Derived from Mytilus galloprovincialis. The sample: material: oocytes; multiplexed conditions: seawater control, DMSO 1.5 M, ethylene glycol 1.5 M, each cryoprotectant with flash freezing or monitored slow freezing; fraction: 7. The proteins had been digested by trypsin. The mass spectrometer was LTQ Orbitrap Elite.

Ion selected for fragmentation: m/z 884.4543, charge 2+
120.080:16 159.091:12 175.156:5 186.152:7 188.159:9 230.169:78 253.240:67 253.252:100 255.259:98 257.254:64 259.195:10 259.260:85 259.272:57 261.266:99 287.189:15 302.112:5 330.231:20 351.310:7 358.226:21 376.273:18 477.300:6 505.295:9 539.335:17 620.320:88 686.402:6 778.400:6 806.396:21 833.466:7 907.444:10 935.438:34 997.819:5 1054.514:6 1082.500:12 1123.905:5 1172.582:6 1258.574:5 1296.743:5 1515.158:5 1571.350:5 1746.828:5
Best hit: (tmt)-GAFDWEFFYK(tmt)
ID confidence: firm
Mods: a TMT 6/10/11-plex tag on the N-terminus and a TMT 6/10/11-plex tag on K10
Calculated monoisotopic mass: 1766.9074 Da
Precursor error: -7.5 ppm
Matched intensity: 39%
Bonds covered: 9 of 9
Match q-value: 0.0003
Annotation: {"120.08": "F immonium", "159.09": "W immonium", "230.17": "whole tag", "259.20": "a1+", "287.19": "b1+", "330.23": "a2+", "358.23": "b2+", "376.27": "y1+", "477.30": "a3+", "505.30": "b3+", "539.34": "y2+", "620.32": "b4+", "686.40": "y3+", "778.40": "a5+", "806.40": "b5+", "833.47": "y4+", "907.44": "a6+", "935.44": "b6+", "1054.51": "a7+", "1082.50": "b7+"}